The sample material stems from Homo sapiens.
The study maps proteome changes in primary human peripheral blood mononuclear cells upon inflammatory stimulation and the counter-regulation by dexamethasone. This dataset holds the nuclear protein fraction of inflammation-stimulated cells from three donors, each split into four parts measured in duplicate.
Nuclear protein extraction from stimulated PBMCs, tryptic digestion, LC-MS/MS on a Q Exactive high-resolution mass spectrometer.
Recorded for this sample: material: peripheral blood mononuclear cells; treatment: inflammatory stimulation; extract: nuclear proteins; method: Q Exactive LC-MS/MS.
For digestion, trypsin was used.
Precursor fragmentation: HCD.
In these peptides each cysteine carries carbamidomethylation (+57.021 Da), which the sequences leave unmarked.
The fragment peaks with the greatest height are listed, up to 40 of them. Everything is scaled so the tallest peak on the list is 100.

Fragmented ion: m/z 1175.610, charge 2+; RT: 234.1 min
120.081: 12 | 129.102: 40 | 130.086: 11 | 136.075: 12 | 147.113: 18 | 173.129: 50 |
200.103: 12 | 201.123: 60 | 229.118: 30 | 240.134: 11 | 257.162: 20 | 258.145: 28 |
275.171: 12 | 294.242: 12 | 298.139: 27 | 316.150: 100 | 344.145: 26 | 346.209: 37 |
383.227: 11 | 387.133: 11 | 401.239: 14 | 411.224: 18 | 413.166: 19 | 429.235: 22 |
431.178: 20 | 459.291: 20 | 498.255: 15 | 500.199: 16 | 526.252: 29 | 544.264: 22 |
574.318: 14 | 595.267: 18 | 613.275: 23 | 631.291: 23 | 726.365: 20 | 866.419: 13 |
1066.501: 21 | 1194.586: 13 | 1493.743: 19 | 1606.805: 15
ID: SLDLDSIIAEVKAQ[+0.9840]YEDIAQK (prob. 99%)
PTMs: deamidation on Q14; Chemical formula: C103H168N24O38; Protein: Keratin, type II cytoskeletal 1 (KRT1, P04264)
Fragment annotation:
147.113  y1
275.171  y2
346.209  y3
459.291  y4
574.318  y5
866.419  y7
1066.501  y9
1194.586  y10
1493.743  y13
201.123  b2
316.150  b3
429.235  b4
544.264  b5
631.291  b6
129.102  y1-H2O
130.086  y1-NH3
257.162  y2-H2O
258.145  y2-NH3
298.139  b3-H2O
411.224  b4-H2O
526.252  b5-H2O
613.275  b6-H2O
726.365  b7-H2O
173.129  a2
401.239  a4
200.103  AQ internal
229.118  LD internal
344.145  DLD internal
431.178  DLDS internal
136.075  imm Y